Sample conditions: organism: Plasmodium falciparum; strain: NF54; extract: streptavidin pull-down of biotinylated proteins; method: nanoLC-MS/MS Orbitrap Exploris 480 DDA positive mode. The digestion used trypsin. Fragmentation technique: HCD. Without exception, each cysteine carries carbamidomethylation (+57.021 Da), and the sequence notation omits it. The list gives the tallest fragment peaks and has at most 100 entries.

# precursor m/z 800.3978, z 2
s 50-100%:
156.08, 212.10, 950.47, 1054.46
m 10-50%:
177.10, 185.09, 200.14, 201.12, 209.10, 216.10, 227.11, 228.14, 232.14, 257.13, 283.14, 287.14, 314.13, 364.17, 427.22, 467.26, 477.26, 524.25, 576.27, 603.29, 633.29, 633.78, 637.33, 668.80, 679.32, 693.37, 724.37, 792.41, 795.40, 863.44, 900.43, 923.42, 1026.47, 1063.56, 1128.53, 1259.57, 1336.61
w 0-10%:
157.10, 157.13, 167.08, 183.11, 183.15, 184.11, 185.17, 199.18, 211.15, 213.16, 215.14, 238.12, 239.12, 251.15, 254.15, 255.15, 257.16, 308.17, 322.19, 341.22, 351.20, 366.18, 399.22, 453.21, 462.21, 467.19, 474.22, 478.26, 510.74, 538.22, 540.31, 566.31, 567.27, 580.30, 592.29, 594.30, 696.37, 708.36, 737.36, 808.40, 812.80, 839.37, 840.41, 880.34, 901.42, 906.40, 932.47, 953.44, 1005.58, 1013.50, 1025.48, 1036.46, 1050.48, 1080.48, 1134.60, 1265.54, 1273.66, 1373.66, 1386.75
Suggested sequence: LNIMDIYNLYDGR, 90%
Modified residues: none
Monoisotopic mass: 1598.7763 Da
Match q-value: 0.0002
Labelled peaks:
200.14 → a2
228.14 → b2
232.14 → y2
341.22 → b3
737.36 → y6
863.44 → b7
900.43 → y7
1013.50 → y8
1128.53 → y9
1259.57 → y10